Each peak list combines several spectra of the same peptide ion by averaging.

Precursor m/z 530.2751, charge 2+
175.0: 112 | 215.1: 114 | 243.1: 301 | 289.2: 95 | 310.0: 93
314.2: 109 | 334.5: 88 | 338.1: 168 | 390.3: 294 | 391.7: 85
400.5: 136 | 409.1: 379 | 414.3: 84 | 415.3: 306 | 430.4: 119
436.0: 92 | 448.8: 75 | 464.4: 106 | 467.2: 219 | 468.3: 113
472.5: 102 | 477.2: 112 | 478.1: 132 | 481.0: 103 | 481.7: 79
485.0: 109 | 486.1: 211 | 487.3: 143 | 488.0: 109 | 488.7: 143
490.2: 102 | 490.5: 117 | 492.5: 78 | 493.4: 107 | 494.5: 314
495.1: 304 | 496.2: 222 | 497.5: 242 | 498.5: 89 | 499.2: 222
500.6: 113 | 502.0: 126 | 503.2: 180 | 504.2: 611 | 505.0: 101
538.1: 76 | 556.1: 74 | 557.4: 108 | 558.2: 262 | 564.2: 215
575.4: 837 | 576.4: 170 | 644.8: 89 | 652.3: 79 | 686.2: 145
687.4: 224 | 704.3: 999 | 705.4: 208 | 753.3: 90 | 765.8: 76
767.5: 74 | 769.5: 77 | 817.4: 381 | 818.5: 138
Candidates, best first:
1) EIIEANTNR 99%
Calculated mass: 1058.5356 Da | Source protein: Multisite-specific tRNA:(cytosine-C(5))-methyltransferase trm4b (trm4b, O13935) | Location: 534-542 | Protein's organism: Schizosaccharomyces pombe | Residues the ladder does not order: E1-I2
Peak assignments:
175.0  y1
289.2  y2
390.3  y3
504.2  y4
575.4  y5
704.3  y6
817.4  y7
409.1  y7 2+
243.1  b2
558.2  y5-NH3
338.1  b3-H2O
467.2  b4-H2O
652.3  b6-H2O
753.3  b7-H2O
215.1  a2
576.4  y5 13C
705.4  y6 13C
818.5  y7 13C

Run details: Sample origin: Schizosaccharomyces pombe. Fragmentation by CID. Low-resolution MS/MS; allow 0.5 m/z on fragment masses.